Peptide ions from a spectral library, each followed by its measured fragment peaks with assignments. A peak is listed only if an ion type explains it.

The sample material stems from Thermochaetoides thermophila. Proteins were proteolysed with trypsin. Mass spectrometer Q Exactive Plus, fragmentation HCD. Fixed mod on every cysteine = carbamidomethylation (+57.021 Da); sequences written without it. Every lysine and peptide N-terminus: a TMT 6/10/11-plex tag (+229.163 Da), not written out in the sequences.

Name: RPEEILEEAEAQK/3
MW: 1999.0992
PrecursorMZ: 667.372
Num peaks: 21
230.17 33 intact tag
371.21 21 b4^2+
376.27 100 y1
427.75 16 b5^2+
484.29 29 b6^2+
487.31 14 y2-NH3
504.33 51 y2
548.81 65 b7^2+
575.37 79 y3
613.33 87 b8^2+
648.85 66 b9^2+
661.37 22 p-H2O^3+
661.70 39 p-NH3^3+
704.42 50 y4
713.37 76 b10^2+
748.89 26 b11^2+
775.45 36 y5
904.49 25 y6
1033.53 18 y7
1096.62 14 b7
1225.66 16 b8
Assignment confidence: confident

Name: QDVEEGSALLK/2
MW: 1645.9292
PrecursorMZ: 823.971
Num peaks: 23
230.17 100 intact tag
330.23 11 a1
358.23 34 b1
376.27 66 y1
473.25 76 b2
489.36 32 y2
572.32 25 b3
602.44 17 y3
673.48 14 y4
701.37 24 b4
814.97 27 p-H2O^2+
815.47 35 p-H2O^2+ isotope
817.53 38 y6
830.41 22 b5
887.43 12 b6
946.57 23 y7
974.46 18 b7
1045.50 29 b8
1075.62 26 y8
1158.58 34 b9
1174.69 28 y9
1271.66 26 b10
1289.71 30 y10
Assignment confidence: confident